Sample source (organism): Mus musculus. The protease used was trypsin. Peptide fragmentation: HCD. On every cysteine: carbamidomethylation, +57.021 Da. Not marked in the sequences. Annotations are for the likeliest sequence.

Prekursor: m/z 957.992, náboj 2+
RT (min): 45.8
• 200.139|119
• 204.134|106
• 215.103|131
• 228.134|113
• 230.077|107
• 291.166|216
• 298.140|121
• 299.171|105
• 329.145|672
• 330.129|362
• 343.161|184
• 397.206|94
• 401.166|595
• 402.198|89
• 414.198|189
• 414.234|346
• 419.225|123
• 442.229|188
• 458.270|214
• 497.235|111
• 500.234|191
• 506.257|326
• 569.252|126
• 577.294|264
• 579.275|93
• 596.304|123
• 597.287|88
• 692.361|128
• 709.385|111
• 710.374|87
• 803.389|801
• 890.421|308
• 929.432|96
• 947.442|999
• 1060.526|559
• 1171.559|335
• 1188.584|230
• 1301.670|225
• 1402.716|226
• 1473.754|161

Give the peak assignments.
y2 +GK at 204.134, y3 +S at 291.166, y4 +Q at 419.225, y5 +S at 506.257, y6 +A at 577.294, y8 +PE at 803.389, y9 +S at 890.421, y10 +G at 947.442, y11 +L at 1060.526, y12 +Q at 1188.584, y13 +L at 1301.670, y14 +T at 1402.716, y15 +A at 1473.754, b2 +VD at 215.103, b3 +N at 329.145, b4 +I at 442.229, y4-NH3 at 402.198, y10-H2O at 929.432, y12-NH3 at 1171.559, b6-H2O at 596.304, b6-NH3 at 597.287, b7-H2O at 709.385, b7-NH3 at 710.374, a4 at 414.234, int NI-CO at 200.139, int NI at 228.134, int DN at 230.077, int PEA at 298.140, int NIA at 299.171, int DNI at 343.161, int DNIA at 414.198

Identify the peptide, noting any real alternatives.
VDNIATLQLGSPEASQSGK
Estimated confidence: near certain

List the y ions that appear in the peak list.
y2, y3, y4, y5, y6, y8, y9, y10, y11, y12, y13, y14 and y15.

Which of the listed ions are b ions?
b2, b3 and b4.

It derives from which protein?
Titin (Ttn, A2ASS6), residues 7491 to 7509.